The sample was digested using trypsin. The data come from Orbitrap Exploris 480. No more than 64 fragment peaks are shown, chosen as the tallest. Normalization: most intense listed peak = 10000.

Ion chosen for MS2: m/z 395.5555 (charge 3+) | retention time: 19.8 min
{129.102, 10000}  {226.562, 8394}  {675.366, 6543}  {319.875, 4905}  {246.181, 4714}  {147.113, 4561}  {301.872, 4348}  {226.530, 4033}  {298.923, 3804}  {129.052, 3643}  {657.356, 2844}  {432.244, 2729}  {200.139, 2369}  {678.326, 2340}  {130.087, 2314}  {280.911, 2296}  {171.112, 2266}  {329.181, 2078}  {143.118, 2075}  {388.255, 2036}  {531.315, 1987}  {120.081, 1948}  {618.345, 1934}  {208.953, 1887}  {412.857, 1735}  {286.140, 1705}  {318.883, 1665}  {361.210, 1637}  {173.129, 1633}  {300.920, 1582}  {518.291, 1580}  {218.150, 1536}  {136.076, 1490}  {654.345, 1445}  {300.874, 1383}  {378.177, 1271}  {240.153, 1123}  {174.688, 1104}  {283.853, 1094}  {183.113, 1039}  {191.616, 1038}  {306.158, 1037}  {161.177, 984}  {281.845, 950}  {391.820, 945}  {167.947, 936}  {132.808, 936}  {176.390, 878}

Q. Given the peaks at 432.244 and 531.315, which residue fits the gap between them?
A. The gap is 99.071, which matches valine (V), residue mass 99.068.

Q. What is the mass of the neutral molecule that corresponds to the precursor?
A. Applying (m/z − 1.00728) × 3 yields 1183.645 Da.

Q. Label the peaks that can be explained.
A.
  147.11 y1
  246.18 y2
  361.21 y3
  432.24 y4
  531.32 y5
  200.14 b2
  329.18 b3
  654.35 b6
  129.10 y1-H2O
  130.09 y1-NH3
  183.11 b2-NH3
  286.14 internal VAD

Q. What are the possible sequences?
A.
1. AKEPVEVADVK (0.99)

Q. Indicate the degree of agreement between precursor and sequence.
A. Error -0.2 ppm vs. calculated m/z 395.5556.

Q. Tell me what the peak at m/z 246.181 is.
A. Identity of m/z 246.181: y2 - the last 2 residues (VK), charge 1+.

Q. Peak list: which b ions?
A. b2, b3 and b6.